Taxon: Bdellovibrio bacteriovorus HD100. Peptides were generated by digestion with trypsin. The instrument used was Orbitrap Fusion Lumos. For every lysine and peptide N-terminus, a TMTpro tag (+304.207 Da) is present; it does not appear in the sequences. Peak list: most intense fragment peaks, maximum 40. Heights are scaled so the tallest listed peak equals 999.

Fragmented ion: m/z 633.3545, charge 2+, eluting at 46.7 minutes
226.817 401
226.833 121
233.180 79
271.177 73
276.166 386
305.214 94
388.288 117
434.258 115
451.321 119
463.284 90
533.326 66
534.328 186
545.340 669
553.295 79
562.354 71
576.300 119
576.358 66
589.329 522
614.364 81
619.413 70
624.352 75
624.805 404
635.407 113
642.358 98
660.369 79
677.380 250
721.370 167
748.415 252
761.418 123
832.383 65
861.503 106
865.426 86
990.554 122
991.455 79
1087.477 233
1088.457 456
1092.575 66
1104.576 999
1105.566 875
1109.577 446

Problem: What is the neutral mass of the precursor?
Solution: Result 1264.694 Da; calc: (m/z − 1.00728) × 2.

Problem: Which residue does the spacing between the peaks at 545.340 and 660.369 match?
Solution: A difference of 115.029 is observed; it matches aspartate (D), residue mass 115.027.

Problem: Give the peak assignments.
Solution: [(545.340, "y5"), (660.369, "y6 +D"), (761.418, "y7 +T"), (721.370, "b4"), (865.426, "b6 +GS"), (271.177, "y2-NH3"), (642.358, "y6-H2O"), (624.352, "p-H2O^2"), (305.214, "intact tag")]

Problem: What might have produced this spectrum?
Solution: AETDGSILR (99%)